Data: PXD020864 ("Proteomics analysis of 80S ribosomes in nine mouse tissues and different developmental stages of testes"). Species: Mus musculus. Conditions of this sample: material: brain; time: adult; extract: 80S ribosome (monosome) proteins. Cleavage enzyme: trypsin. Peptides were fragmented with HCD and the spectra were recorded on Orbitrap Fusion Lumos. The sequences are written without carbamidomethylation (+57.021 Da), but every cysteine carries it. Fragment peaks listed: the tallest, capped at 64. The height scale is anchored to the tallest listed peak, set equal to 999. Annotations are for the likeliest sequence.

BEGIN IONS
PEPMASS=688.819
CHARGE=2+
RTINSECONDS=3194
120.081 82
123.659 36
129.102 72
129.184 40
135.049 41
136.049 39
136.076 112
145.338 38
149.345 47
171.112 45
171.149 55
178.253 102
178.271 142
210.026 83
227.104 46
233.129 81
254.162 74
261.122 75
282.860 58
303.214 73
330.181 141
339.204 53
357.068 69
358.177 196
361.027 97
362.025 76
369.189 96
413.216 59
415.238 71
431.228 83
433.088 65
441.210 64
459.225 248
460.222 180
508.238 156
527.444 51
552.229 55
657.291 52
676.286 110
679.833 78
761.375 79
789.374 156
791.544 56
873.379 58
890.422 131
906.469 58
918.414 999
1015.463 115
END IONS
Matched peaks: 358.177 (y3-NH3+), 441.210 (b4-H2O+), 676.286 (y6+), 789.374 (y7+), 873.379 (b8+), 918.414 (y8+)
Proposed peptide: ACARELDGQ[+0.9840]EAR
ID confidence: less likely